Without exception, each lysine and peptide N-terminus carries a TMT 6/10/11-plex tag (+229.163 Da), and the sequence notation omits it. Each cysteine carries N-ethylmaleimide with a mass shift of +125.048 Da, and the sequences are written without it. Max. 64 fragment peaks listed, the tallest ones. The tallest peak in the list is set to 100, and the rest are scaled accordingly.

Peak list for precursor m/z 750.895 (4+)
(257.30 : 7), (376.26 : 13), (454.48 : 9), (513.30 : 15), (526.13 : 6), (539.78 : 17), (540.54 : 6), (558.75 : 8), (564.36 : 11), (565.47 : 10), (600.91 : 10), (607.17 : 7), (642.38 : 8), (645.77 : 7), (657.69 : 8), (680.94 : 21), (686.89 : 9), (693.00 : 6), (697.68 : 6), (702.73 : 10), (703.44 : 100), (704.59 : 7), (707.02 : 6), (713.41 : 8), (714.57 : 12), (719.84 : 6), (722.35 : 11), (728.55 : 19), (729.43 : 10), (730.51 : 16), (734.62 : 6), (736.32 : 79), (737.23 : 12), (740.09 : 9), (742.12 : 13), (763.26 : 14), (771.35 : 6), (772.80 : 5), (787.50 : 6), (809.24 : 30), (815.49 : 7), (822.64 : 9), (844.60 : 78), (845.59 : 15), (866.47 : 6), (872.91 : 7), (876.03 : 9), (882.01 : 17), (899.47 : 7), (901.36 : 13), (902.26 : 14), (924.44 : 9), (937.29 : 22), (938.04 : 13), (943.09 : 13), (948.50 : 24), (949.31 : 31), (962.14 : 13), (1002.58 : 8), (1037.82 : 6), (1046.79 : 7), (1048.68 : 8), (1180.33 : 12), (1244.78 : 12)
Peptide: EAQKYPNAE[Methyl]LAWCQEEHK
Reliability: 0.85
Mods: methylation on E9
Calculated monoisotopic mass: 2999.5420 Da
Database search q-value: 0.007
Protein: 2-oxoglutarate dehydrogenase complex component E1 (Ogdh, Q60597)
Location: 944-961
Taxon: Mus musculus
Order taken from the database: E1-Y5, P6-A8, E9-L10
Labelled peaks: 257.30 y(2)++ | 376.26 y(1) | 513.30 y(2) | 539.78 b(5)++ | 564.36 y(6)++ | 642.38 y(3) | 680.94 b(8)++ | 693.00 y(8)++ | 771.35 y(4) | 809.24 b(10)++ | 844.60 b(11)++ | 899.47 y(5) | 962.14 y(13)++ | 1180.33 b(15)++ | 1244.78 b(16)++

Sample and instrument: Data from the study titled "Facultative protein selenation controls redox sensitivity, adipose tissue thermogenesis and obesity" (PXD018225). Sample from Mus musculus. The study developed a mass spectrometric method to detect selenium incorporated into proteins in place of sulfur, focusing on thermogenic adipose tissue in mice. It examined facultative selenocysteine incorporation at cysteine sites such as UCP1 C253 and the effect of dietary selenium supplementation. Tissue homogenized with TCEP and iodoacetamide or NEM alkylation, LysC/trypsin digestion, C18 SPE; nanoLC C18 180 min gradient, data-dependent MS/MS on Orbitrap (Fusion/Velos), some experiments with TMT SPS-MS3 quantitation. Digestion enzyme: trypsin. Spectra from LTQ Orbitrap Velos, fragmentation method CID. The fragment scans are low resolution (about ±0.5 m/z).